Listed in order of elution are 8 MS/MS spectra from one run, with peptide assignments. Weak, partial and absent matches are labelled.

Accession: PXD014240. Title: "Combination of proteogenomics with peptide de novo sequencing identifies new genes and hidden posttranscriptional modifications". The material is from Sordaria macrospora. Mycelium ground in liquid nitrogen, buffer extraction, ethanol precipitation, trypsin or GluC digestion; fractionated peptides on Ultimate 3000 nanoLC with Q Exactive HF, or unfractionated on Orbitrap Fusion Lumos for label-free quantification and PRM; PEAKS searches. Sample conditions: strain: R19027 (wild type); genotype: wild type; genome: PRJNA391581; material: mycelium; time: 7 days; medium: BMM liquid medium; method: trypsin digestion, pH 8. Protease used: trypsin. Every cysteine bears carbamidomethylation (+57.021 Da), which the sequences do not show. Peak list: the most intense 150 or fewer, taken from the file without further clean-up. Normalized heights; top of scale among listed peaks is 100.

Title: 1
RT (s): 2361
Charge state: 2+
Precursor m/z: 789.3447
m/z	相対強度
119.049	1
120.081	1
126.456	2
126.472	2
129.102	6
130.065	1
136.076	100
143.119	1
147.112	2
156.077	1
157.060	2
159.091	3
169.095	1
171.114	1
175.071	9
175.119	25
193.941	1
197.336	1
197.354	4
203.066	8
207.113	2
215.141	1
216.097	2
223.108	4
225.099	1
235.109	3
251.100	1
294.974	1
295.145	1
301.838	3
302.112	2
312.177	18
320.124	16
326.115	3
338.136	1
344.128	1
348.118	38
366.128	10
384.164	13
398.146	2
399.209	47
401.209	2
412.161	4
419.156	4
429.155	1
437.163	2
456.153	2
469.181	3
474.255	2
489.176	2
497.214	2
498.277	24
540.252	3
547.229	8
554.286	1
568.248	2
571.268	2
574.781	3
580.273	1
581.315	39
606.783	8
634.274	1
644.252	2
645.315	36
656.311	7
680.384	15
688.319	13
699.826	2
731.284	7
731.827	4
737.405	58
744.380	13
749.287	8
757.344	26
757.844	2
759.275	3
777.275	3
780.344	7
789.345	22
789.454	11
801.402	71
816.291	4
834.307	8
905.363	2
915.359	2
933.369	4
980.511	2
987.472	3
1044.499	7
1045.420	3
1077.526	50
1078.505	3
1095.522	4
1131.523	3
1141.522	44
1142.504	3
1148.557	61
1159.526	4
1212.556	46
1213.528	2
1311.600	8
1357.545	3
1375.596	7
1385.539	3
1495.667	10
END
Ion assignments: y1 +R 175.119 | y2 +H 312.177 | y3 +S 399.209 | y4 +V 498.277 | y5 +M[+15.9949] 645.315 | y6 +V 744.380 | y7 +G 801.402 | y7 2+ 401.209 | y8 +W 987.472 | y9 +G 1044.499 | y10 +D[-18.0106] 1141.522 | y10 2+ 571.268 | y11 +A 1212.556 | y11 2+ 606.783 | y12 +Y 1375.596 | y12 2+ 688.319 | y13 2+ +S 731.827 | b2 +DS 203.066 | b3 +Y 366.128 | b4 +A 437.163 | b7 +D[-18.0106]GW 777.275 | b8 +G 834.307 | b9 +V 933.369 | y2-NH3 295.145 | y5-CH4SO 581.315 | y6-CH4SO 680.384 | y7-CH4SO 737.405 | y9-CH4SO 980.511 | y10-CH4SO 1077.526 | y11-CH4SO 1148.557 | y11-CH4SO 2+ 574.781 | y12-CH4SO 2+ 656.311 | y13-CH4SO 2+ 699.826 | b3-H2O 348.118 | b4-H2O 419.156 | b7-H2O 759.275 | b8-H2O 816.291 | b9-H2O 915.359 | b13-H2O 1385.539 | a2 175.071 | a3 338.136 | a7 749.287 | prec-CH4SO 2+ 757.344 | prec-H2O 2+ 780.344 | prec 2+ 789.345 | internal-YA-CO 207.113 | internal-SY-CO 223.108 | internal-SH 225.099 | internal-YA 235.109 | internal-SY 251.100 | internal-D[-18.0106]GWG 398.146 | internal-AD[-18.0106]GW 412.161 | Y immonium 136.076 | W immonium 159.091 | prec-CH4SO 2+ iso1 757.844
Sequences that fit:
1) DSYAD[-18.0106]GWGVM[+15.9949]VSHR	90%
Modifications: dehydration on D5 and oxidation on M10; Calculated mass: 1576.6729 Da

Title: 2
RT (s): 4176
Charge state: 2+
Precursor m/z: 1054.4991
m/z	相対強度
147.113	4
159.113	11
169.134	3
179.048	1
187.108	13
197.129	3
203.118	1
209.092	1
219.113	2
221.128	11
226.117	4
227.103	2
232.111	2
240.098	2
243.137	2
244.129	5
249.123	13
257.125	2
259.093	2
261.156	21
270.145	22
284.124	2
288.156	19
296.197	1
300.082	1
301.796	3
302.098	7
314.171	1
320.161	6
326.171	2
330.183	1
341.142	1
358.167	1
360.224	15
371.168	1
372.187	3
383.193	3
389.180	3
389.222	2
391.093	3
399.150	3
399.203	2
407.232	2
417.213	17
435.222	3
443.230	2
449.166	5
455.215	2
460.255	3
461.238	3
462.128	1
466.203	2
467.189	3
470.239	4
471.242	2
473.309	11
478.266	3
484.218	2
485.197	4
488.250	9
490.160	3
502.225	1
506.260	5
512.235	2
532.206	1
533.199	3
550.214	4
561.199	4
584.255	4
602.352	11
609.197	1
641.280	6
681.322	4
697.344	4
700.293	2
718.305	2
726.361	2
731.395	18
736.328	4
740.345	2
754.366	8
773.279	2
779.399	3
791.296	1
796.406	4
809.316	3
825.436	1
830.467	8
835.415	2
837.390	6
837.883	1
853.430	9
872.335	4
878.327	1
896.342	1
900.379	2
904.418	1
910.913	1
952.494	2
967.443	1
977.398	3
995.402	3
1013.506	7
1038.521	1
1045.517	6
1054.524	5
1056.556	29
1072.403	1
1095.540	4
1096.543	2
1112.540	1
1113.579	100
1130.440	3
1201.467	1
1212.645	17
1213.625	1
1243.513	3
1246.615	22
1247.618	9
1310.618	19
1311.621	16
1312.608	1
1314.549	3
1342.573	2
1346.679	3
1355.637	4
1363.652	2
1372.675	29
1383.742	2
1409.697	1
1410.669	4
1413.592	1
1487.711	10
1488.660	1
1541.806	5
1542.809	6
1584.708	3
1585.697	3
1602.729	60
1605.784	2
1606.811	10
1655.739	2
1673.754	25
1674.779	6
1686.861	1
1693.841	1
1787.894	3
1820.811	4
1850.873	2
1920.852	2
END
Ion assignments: y1 +K 147.113 | y2 +N 261.156 | y3 +V 360.224 | y4 +I 473.309 | y5 +E 602.352 | y6 +E 731.395 | y7 +V 830.467 | y9 +PE 1056.556 | y10 +G 1113.579 | y11 +V 1212.645 | y12 +C 1372.675 | y13 +D 1487.711 | y14 +N[+0.9840] 1602.729 | y15 +A 1673.754 | y15 2+ 837.390 | y16 2+ +F 910.913 | b2 +SV 187.108 | b3 +T 288.156 | b4 +F 435.222 | b5 +A 506.260 | b8 +N[+0.9840]DC 896.342 | b9 +V 995.402 | y2-NH3 244.129 | y12-NH3 1355.637 | y14-H2O 1584.708 | y15-H2O 1655.739 | b3-H2O 270.145 | b4-H2O 417.213 | b5-H2O 488.250 | b7-H2O 718.305 | b8-H2O 878.327 | b9-H2O 977.398 | a2 159.113 | a4 407.232 | a5 478.266 | internal-PE-H2O 209.092 | internal-FA 219.113 | internal-TF-CO 221.128 | internal-PE 227.103 | internal-TF 249.123 | internal-EE 259.093 | internal-GPE 284.124 | internal-AN[+0.9840]D 302.098 | internal-TFA 320.161 | internal-PEV 326.171 | internal-VGPE 383.193 | internal-N[+0.9840]DC 391.093 | internal-FAN[+0.9840]D 449.166 | internal-PEVE 455.215 | internal-AN[+0.9840]DC 462.128 | internal-VEEI 471.242 | internal-N[+0.9840]DCV 490.160 | internal-PEVEE 584.255 | internal-PEVEEI 697.344
Sequences that fit:
1) SVTFAN[+0.9840]DCVGPEVEEIVNK	99%
Modifications: deamidation on N6; Calculated mass: 2106.9780 Da

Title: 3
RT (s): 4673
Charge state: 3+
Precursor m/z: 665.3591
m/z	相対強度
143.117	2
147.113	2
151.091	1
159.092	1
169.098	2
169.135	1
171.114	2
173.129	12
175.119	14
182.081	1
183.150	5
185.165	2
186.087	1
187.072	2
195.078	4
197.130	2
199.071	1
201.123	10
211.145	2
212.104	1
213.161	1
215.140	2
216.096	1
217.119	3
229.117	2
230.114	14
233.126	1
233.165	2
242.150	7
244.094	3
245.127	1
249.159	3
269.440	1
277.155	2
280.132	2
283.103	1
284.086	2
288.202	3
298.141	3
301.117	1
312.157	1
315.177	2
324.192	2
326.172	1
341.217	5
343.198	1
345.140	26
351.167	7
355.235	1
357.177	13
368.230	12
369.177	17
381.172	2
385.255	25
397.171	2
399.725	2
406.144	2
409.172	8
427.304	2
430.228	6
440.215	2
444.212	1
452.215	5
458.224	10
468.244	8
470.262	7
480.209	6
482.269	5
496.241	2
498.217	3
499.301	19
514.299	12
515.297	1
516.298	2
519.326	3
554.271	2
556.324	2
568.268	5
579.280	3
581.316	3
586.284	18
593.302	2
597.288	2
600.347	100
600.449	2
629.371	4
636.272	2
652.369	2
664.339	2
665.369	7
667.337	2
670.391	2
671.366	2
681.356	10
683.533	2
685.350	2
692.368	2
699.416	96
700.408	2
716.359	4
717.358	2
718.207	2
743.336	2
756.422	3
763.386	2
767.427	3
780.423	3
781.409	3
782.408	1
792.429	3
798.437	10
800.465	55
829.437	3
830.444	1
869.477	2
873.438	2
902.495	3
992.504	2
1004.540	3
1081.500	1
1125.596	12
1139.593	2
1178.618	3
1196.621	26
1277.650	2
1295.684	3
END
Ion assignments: y1 +R 175.119 | y2 +I 288.202 | y3 +P 385.255 | y4 +N 499.301 | y5 +T 600.347 | y6 +V 699.416 | y7 +T 800.465 | y10 +D[-18.0106]DL 1125.596 | y11 +A 1196.621 | y12 +V 1295.684 | b2 +TQ 230.114 | b3 +D 345.140 | b4 +I 458.224 | b5 +Q 586.284 | b7 +LV 798.437 | b8 +A 869.477 | y3-NH3 368.230 | y4-NH3 482.269 | y11-H2O 1178.618 | b2-H2O 212.104 | b4-H2O 440.215 | b5-H2O 568.268 | b6-H2O 681.356 | b7-H2O 780.423 | b7-NH3 781.409 | b12-H2O 1277.650 | a4 430.228 | internal-VA-CO 143.117 | internal-VA 171.114 | internal-TV-CO 173.129 | internal-PI-CO 183.150 | internal-LV-CO 185.165 | internal-LT-H2O 197.130 | internal-TV 201.123 | internal-PI 211.145 | internal-LV 213.161 | internal-LT 215.140 | internal-TN 216.096 | internal-DI 229.117 | internal-IQ 242.150 | internal-QD 244.094 | internal-AD[-18.0106]D 284.086 | internal-QLV 341.217 | internal-IQL 355.235 | internal-QDI 357.177 | internal-AD[-18.0106]DL 397.171 | internal-DIQL 470.262 | b7-NH3 iso1 782.408
Sequences that fit:
1) TQDIQLVAD[-18.0106]DLTVTNPIR	45%
2) TQDIQLVADD[-18.0106]LTVTNPIR	45%

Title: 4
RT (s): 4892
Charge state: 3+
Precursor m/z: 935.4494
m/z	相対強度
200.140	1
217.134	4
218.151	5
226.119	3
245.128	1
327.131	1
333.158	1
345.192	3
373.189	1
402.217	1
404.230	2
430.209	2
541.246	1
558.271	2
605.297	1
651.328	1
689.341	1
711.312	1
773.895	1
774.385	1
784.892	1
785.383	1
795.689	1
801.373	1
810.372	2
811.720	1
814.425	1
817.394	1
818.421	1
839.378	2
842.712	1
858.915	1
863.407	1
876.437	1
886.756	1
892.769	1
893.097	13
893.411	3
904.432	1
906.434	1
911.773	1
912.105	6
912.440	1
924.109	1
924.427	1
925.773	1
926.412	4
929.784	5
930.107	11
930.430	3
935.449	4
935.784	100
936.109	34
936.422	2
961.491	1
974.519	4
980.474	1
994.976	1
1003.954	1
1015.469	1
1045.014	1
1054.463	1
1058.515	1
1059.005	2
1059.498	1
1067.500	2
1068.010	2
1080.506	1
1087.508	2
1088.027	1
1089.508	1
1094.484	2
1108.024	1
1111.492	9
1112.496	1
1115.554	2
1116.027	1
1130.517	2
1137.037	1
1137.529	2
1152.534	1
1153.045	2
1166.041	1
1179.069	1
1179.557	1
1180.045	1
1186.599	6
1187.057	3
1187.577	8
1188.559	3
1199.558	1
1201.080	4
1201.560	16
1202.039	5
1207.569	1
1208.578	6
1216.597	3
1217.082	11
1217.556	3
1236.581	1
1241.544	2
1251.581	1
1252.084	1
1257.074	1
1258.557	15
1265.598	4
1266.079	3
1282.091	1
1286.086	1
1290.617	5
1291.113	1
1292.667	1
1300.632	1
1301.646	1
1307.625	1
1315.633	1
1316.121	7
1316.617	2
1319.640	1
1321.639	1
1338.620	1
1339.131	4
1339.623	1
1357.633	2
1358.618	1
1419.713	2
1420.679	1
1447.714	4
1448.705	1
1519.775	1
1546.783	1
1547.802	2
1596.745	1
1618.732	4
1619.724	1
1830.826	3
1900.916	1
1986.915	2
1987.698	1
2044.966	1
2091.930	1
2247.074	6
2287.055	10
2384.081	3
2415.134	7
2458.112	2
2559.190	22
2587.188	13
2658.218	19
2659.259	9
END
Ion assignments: -
Sequences that fit: no reliable match

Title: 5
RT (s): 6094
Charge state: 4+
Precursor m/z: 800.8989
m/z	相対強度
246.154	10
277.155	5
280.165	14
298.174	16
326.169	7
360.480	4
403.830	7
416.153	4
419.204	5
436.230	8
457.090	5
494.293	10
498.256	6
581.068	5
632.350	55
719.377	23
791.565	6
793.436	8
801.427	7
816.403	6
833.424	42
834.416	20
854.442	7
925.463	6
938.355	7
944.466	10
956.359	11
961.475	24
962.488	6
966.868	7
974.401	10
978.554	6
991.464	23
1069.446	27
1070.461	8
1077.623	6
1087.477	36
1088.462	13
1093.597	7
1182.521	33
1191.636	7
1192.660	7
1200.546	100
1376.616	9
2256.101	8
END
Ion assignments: y2 +AR 246.154 | y3 +W[+3.9949] 436.230 | y5 +PV 632.350 | y6 +S 719.377 | y7 +N 833.424 | y8 +Q 961.475 | y11 +NDW 1376.616 | b9 974.401 | b10 +L 1087.477 | b11 +L 1200.546 | y3-NH3 419.204 | y7-NH3 816.403 | y8-NH3 944.466 | b9-H2O 956.359 | b10-H2O 1069.446 | b11-H2O 1182.521 | internal-LPS-H2O 280.165 | internal-LPS 298.174 | internal-NDW 416.153
Sequences that fit:
1) EASEAFSHDLLPSLLTLNDWQNSPVW[+3.9949]AR	40%

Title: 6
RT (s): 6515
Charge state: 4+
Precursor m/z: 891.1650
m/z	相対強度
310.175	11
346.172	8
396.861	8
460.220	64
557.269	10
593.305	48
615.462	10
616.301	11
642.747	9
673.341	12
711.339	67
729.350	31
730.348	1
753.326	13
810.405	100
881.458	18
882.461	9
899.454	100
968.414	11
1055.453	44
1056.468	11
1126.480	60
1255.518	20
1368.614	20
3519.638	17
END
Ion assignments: y2 +YK 310.175 | y4 +PW 593.305 | y5 +C 753.326 | y7 +TN 968.414 | y8 +S 1055.453 | y9 +A 1126.480 | y10 +E 1255.518 | y11 +L 1368.614 | b3 +[+26.0157]-VGY 346.172 | b4 +N 460.220 | b5 +P 557.269 | b7 +AT 729.350 | b9 +VA 899.454 | b7-H2O 711.339 | b8-H2O 810.405 | b9-H2O 881.458 | internal-PISGFN 616.301 | b7 iso1 730.348 | b9-H2O iso1 882.461
Sequences that fit:
1) [+26.0157]-VGYNPATVAFVPISGFNGDNM[+15.9949]LEASTNCPWYK	40%

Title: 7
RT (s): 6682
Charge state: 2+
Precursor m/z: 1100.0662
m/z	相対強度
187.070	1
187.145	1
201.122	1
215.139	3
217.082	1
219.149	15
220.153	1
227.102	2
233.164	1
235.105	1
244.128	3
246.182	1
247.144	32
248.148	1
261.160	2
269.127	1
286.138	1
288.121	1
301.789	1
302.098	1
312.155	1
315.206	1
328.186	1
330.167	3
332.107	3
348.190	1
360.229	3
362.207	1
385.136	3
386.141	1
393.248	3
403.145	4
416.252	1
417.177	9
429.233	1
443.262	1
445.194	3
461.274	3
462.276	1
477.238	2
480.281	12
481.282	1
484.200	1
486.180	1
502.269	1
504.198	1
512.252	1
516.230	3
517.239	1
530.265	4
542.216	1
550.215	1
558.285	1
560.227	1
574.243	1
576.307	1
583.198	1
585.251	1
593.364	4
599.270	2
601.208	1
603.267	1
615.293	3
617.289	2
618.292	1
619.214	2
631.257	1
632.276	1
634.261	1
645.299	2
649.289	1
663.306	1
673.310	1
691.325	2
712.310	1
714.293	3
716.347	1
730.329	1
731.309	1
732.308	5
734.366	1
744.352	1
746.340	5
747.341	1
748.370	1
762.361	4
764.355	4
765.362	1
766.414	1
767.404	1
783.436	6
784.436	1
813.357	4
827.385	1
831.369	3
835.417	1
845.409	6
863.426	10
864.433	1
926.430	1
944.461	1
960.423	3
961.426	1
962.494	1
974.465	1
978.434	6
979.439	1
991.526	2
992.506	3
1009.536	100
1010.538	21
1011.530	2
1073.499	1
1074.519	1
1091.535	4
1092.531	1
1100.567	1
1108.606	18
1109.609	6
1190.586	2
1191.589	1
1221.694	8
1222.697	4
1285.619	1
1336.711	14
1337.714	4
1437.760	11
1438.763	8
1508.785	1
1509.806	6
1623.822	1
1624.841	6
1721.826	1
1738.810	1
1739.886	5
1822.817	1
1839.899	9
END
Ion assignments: y2 +VK 246.182 | y3 +F 393.248 | y4 +S 480.281 | y5 +L 593.364 | y6 +W[+3.9949] 783.436 | y8 +PE 1009.536 | y9 +V 1108.606 | y10 +L 1221.694 | y11 +D 1336.711 | y12 +T 1437.760 | y13 +A 1508.785 | y14 +D 1623.822 | y16 +TD 1839.899 | b2 +VF 247.144 | b3 +I 360.229 | b4 +T 461.274 | b5 +D 576.307 | b6 +D 691.325 | b7 +A 762.361 | b8 +T 863.426 | b9 +D 978.434 | b10 +L 1091.535 | b11 +V 1190.586 | y6-NH3 766.414 | y8-H2O 991.526 | y8-NH3 992.506 | y15-NH3 1721.826 | b4-H2O 443.262 | b5-H2O 558.285 | b6-H2O 673.310 | b7-H2O 744.352 | b8-H2O 845.409 | b9-H2O 960.423 | b10-H2O 1073.499 | a2 219.149 | a7 734.366 | a8 835.417 | internal-DA 187.070 | internal-IT-CO 187.145 | internal-LS 201.122 | internal-IT 215.139 | internal-TD 217.082 | internal-PE 227.102 | internal-FI-CO 233.164 | internal-SF 235.105 | internal-FI 261.160 | internal-DDA 302.098 | internal-ITD-H2O 312.155 | internal-DLV 328.186 | internal-ITD 330.167 | internal-TDD 332.107 | internal-LSF 348.190 | internal-FIT 362.207 | internal-TDDA 403.145 | internal-PEW[+3.9949] 417.177 | internal-TDLV 429.233 | internal-ITDD 445.194 | internal-PEW[+3.9949]LS 617.289 | internal-PEW[+3.9949]LSF 764.355 | a2 iso1 220.153 | b2 iso1 248.148 | b4 iso1 462.276 | y4 iso1 481.282 | internal-PEW[+3.9949]LS iso1 618.292 | internal-PEW[+3.9949]LSF iso1 765.362 | y6 iso1 784.436 | b8 iso1 864.433 | b9-H2O iso1 961.426 | b9 iso1 979.439 | y8 iso1 1010.538 | b10 iso1 1092.531 | y9 iso1 1109.609 | b11 iso1 1191.589 | y10 iso1 1222.697 | y11 iso1 1337.714 | y12 iso1 1438.763
Sequences that fit:
1) VFITDDATDLVPEW[+3.9949]LSFVK	90%
Modifications: oxidation to kynurenine on W14; Calculated mass: 2198.1147 Da

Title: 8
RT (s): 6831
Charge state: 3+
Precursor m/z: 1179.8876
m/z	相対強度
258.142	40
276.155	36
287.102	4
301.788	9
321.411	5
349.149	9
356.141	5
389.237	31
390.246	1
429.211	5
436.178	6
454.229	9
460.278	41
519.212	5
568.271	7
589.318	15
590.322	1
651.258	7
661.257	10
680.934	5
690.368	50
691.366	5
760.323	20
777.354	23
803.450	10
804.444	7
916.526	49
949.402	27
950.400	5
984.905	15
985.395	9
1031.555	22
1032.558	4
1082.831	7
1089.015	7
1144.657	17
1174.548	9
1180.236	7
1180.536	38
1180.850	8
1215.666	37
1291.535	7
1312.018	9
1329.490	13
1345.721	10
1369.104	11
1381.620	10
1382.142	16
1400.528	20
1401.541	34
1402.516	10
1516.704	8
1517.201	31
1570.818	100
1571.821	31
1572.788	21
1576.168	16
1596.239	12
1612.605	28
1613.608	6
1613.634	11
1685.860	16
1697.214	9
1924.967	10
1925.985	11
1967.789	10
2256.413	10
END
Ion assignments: y2 +EK 276.155 | y3 +I 389.237 | y4 +A 460.278 | y5 +E 589.318 | y6 +T 690.368 | y7 +I 803.450 | y8 +L 916.526 | y9 +D 1031.555 | y10 +L 1144.657 | y11 +A 1215.666 | y14 +PEE 1570.818 | b3 +YGQ 349.149 | b4 +S 436.178 | b8 777.354 | b10 +GD 949.402 | b14 1329.490 | b15 +A 1400.528 | b17 +PD 1612.605 | b20 +IQN 1967.789 | y2-H2O 258.142 | b7-NH3 661.257 | b8-NH3 760.323 | internal-PEE 356.141 | internal-PDIQ 454.229 | internal-PDIQN 568.271 | y5 iso1 590.322 | y6 iso1 691.366 | b10 iso1 950.400 | y9 iso1 1032.558 | b15 iso1 1401.541 | y14 iso1 1571.821 | b17 iso1 1613.608
Sequences that fit:
1) YGQSAGNVGDEGGVAPDIQNPEEALDLITEAIEK and a potassium ion in place of a proton (+37.956 Da), position not fixed by the fragments	90%